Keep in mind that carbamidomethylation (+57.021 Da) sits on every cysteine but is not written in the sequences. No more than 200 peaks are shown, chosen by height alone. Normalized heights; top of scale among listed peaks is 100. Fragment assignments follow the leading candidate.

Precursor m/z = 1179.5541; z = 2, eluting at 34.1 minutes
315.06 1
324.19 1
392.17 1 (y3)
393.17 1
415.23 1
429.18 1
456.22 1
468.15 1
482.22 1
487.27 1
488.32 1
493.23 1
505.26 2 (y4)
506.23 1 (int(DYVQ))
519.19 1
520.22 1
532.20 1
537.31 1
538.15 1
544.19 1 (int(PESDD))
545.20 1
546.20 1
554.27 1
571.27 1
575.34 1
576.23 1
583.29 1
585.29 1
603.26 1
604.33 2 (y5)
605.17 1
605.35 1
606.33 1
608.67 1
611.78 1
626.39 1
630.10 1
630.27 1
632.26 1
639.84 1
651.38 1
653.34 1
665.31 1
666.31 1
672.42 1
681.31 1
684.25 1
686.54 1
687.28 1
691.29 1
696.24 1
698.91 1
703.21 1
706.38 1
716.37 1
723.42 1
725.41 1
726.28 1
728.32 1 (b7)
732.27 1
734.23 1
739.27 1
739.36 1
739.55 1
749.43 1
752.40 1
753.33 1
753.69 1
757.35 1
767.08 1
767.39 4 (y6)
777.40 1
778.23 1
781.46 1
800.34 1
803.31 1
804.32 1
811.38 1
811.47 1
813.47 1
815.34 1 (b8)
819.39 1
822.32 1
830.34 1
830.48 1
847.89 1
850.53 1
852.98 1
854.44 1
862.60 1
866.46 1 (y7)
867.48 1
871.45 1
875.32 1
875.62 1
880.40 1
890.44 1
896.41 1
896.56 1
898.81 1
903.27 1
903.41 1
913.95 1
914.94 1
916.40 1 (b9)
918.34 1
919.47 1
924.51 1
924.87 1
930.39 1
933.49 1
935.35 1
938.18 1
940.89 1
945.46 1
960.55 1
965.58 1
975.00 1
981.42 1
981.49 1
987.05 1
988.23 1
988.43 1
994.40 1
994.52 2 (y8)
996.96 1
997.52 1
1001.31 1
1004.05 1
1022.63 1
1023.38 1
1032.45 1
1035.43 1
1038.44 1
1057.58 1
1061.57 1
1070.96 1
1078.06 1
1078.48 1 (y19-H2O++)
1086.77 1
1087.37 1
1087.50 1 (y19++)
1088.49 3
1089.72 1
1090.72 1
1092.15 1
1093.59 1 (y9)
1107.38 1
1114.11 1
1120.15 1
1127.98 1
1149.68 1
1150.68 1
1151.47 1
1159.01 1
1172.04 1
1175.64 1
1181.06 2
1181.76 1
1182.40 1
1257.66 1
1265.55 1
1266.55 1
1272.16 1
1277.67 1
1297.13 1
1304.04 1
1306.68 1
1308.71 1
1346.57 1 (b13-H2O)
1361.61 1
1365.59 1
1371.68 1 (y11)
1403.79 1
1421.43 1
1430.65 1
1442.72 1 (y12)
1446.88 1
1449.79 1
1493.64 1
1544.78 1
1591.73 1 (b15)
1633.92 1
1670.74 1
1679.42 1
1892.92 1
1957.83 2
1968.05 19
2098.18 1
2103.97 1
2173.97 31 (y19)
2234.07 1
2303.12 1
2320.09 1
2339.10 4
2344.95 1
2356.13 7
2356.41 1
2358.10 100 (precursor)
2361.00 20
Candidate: AIPESDDSTADYVQVYVLCGR
Confidence: probable
Alternatives: none
Mods: only the fixed ones; Bonds covered: 12 of 20; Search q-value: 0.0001; Residues the ladder does not order: A1-I2, P3-D7, D11-Y12, C19-R21

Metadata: This one is from Phytophthora nicotianae. Sample details: material: zoospore flagella membrane fraction; time: zoospore stage; medium: V8 liquid medium, then 2% water agar for 7 days, zoospores released in water; extract: membrane-enriched (Mem-PER), SDS-PAGE gel band in-gel tryptic digest. The protease here was trypsin. The instrument in this experiment was timsTOF Pro.